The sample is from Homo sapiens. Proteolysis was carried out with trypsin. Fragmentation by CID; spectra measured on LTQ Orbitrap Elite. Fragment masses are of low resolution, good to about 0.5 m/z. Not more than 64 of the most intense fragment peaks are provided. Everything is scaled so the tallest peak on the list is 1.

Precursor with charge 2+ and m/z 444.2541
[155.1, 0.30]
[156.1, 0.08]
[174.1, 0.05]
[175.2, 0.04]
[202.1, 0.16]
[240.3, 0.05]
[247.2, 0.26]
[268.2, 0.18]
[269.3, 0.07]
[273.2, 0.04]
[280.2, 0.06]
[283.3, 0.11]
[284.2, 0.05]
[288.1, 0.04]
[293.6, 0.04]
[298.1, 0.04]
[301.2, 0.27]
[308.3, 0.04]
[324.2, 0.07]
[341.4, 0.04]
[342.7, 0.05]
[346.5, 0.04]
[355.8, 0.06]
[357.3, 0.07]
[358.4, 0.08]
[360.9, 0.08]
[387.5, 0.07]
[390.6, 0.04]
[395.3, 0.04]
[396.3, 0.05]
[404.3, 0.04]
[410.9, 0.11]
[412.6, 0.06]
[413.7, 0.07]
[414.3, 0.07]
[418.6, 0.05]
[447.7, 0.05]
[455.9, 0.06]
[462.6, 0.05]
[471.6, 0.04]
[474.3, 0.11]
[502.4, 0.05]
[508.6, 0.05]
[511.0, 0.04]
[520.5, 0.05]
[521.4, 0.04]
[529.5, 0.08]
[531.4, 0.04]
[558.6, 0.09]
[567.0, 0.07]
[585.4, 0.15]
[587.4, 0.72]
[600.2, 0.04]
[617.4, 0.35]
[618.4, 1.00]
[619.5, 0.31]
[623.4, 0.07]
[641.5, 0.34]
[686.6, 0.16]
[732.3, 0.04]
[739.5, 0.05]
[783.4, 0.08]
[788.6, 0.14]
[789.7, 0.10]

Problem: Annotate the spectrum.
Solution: {"247.2": "y2 +PM", "474.3": "y4 +KV", "587.4": "y5 +I", "686.6": "y6 +V", "202.1": "b2 +NS", "301.2": "b3 +V", "414.3": "b4 +I", "641.5": "b6 +KV", "283.3": "b3-H2O", "396.3": "b4-H2O", "623.4": "b6-H2O", "174.1": "a2", "273.2": "a3"}

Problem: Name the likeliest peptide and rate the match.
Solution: NSVIKVPM, 99%

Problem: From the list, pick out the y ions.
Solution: y2, y4, y5 and y6.

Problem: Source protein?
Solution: Plasma protease C1 inhibitor (SERPING1, P05155), residues 317 to 324.

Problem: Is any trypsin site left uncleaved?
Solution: 1, after K5.